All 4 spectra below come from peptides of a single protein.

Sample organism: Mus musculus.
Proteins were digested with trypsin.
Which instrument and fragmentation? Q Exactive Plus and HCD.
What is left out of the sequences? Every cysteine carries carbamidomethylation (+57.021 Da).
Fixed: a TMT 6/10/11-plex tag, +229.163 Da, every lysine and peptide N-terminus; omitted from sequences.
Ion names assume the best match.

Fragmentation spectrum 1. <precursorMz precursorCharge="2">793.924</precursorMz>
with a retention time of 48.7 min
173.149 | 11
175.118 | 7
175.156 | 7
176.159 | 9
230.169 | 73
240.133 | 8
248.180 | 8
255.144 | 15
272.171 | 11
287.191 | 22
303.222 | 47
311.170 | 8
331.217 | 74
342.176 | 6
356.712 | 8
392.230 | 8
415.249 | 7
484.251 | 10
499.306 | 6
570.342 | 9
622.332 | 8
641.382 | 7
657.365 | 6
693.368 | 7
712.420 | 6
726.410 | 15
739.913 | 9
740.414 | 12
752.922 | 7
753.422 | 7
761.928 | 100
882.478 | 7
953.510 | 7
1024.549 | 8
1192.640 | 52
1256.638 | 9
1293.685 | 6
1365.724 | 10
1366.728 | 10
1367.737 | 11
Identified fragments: y1 +R at 175.118, y2 +P at 272.171, y6 at 657.365, y13 at 1256.638, b1 +T at 331.217, b3 +PA at 499.306, b4 +A at 570.342, b5 +A at 641.382, b6 +A at 712.420, y2-17 at 255.144, y3-17 at 342.176, y9-64 at 882.478, y10-64 at 953.510, y11-64 at 1024.549, y13-64 at 1192.640, a1 at 303.222, prec-64^2 at 761.928, PAA internal at 240.133, PAAA internal at 311.170, cleaved tag at 230.169
Peptide call: TPAAAAAM[Oxidation]NLASPR
How sure: 99%

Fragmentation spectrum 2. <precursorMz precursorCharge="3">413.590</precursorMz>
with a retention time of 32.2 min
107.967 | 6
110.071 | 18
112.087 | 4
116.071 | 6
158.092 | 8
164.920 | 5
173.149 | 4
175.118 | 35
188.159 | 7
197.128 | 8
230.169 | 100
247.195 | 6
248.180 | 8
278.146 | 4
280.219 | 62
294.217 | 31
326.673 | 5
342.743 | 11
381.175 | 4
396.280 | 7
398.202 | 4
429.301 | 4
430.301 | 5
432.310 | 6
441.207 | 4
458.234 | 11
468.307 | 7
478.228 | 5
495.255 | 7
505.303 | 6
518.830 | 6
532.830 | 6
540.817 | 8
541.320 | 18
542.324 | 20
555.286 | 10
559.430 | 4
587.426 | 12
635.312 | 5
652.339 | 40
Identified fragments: y1 +R at 175.118, y4 +PGE at 458.234, y5 +P at 555.286, y5^2 at 278.146, y6 +P at 652.339, y6^2 at 326.673, b1 +K at 587.426, b1^2 at 294.217, b2^2 +P at 342.743, b5^2 +PPG at 468.307, b6^2 +E at 532.830, y1-17 at 158.092, y4-17 at 441.207, y6-17 at 635.312, a1 at 559.430, PPGE internal at 381.175, PPPGE internal at 478.228, R-17 immonium at 112.087, cleaved tag at 230.169
Peptide call: KPPPGER
How sure: 99%

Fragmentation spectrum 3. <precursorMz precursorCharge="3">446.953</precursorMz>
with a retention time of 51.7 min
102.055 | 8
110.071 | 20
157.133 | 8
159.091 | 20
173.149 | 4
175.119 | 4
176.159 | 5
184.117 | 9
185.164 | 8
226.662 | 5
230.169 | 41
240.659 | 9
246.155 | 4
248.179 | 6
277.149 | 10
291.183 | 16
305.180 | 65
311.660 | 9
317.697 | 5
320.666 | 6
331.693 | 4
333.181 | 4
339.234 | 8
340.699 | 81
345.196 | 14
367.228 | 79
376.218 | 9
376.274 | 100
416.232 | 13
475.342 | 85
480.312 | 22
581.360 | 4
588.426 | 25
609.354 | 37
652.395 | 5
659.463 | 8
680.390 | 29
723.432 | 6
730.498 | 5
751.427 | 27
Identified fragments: y1 +K at 376.274, y2 +V at 475.342, y3 +L at 588.426, y4 +A at 659.463, y5 +A at 730.498, b1 +H at 367.228, b1^2 at 184.117, b2 +L at 480.312, b2^2 at 240.659, b3 +E at 609.354, b3^2 at 305.180, b4 +A at 680.390, b4^2 at 340.699, b5 +A at 751.427, b5^2 at 376.218, b4-18^2 at 331.693, a1 at 339.234, a3 at 581.360, a4 at 652.395, a5 at 723.432, E immonium at 102.055, H immonium at 110.071, cleaved tag at 230.169
Peptide call: HLEAALVK
How sure: 99%

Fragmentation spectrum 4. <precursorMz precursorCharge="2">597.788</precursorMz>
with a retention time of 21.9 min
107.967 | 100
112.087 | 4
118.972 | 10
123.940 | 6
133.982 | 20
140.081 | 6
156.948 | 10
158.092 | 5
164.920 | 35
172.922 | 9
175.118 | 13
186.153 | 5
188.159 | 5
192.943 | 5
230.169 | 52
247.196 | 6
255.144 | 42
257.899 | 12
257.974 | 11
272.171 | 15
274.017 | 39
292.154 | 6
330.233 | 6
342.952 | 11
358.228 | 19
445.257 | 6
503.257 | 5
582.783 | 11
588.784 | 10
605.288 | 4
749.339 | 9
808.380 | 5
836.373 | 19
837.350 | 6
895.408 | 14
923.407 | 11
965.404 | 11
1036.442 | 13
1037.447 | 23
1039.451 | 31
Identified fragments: y1 +R at 175.118, y2 +P at 272.171, y5 +GSS at 503.257, y8 +SCS at 837.350, b1 +Q at 358.228, b2 +S at 445.257, b3 +C at 605.288, b5 +SG at 749.339, b6 +S at 836.373, b7 +S at 923.407, y1-17 at 158.092, y2-17 at 255.144, a1 at 330.233, a6 at 808.380, a7 at 895.408, prec-18^2 at 588.784, R-17 immonium at 112.087, cleaved tag at 230.169
Peptide call: QSCSGSSPR
How sure: 99%

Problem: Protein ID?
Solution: Serine/arginine repetitive matrix protein 2 (Srrm2, Q8BTI8).